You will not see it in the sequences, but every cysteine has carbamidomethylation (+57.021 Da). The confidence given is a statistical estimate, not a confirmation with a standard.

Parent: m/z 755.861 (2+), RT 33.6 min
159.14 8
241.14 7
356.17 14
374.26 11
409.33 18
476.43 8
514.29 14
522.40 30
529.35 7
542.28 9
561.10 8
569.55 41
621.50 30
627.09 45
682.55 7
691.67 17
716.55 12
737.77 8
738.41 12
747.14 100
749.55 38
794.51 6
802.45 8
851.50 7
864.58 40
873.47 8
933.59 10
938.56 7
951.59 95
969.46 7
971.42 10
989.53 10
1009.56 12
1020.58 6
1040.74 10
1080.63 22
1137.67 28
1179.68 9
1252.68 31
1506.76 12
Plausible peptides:
1. EEDWSDKVLSFR | 99%
Mods: none
Theoretical neutral mass: 1509.7100 Da
Share of listed intensity explained: 79%
Bond coverage: 9 of 11
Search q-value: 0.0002
Peak assignments: 159.14 (W immonium), 241.14 (b2-H2O), 356.17 (b3-H2O), 374.26 (b3), 409.33 (y3), 476.43 (y8^2+), 522.40 (y4), 542.28 (b4-H2O), 569.55 (y9^2+), 621.50 (y5), 627.09 (y10^2+), 682.55 (y11-H2O^2+), 691.67 (y11^2+), 747.14 (prec-H2O^2+), 749.55 (y6), 864.58 (y7), 873.47 (b7-NH3), 933.59 (y8-H2O), 951.59 (y8), 971.42 (b8-H2O), 989.53 (b8), 1137.67 (y9), 1252.68 (y10)

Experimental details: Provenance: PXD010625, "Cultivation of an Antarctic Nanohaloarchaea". Cell pellet bead-beaten in RIPA buffer; proteins separated on 3-8% Tris-acetate gel, silver-stained, sliced by size range, reduced, alkylated, trypsin-digested in gel; nanoLC-MS/MS on Orbitrap Fusion Lumos. Conditions of this sample: run type: fraction series; organism: Candidatus Nanohaloarchaeum antarcticus with Halorubrum lacusprofundi (enrichment co-culture); material: cells (whole cell protein extract); extract: SDS-PAGE gel slice, in-gel trypsin digest; fraction: gel slice 52-95 kDa. Digestion enzyme: trypsin. For these measurements the instrument was Orbitrap Fusion Lumos. Fragments were measured at unit resolution, so match them within 0.5 m/z.